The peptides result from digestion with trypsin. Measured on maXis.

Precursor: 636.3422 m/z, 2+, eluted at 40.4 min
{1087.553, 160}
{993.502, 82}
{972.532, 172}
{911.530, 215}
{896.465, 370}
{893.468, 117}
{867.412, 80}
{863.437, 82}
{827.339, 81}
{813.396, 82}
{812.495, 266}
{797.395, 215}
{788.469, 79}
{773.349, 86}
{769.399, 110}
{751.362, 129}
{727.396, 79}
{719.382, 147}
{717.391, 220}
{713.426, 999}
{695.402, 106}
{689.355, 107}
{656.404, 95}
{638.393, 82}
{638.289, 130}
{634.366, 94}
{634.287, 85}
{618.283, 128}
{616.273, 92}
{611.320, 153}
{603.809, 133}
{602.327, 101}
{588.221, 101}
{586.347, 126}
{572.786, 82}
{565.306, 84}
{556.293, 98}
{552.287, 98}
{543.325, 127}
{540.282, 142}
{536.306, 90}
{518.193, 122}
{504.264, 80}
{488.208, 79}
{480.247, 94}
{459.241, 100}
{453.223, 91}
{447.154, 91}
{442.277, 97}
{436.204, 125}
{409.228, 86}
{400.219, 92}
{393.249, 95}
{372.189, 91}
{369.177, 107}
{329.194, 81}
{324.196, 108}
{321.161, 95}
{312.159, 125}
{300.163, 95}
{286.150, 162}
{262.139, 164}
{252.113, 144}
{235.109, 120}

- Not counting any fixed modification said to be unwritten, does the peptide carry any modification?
  Reportable modification: yes; carbamidomethylation on C4.

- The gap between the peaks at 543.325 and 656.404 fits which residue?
  Between the peaks lies a gap of 113.079, matching leucine or isoleucine (L/I), for which the residue mass is 113.084.

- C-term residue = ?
  R = arginine.

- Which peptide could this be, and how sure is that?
  1. LADC[+57.0215]VGLTLGPR (confidence 0.99)

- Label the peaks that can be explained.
  - y(3), 329.194
- y(4), 442.277
- y(5), 543.325
- b(6), 616.273
- y(6)-18, 638.393
- y(6), 656.404
- y(7), 713.426
- y(8), 812.495
- y(9), 972.532
- y(10), 1087.553

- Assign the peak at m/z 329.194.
  mz=329.194; ion=y(3); description=the last 3 residues (GPR), charge 1+

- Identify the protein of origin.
  Chaperonin 60 subunit alpha 1, chloroplastic (CPN60A1, P21238), residues 68 to 79 (other genes whose proteins hold it: 1).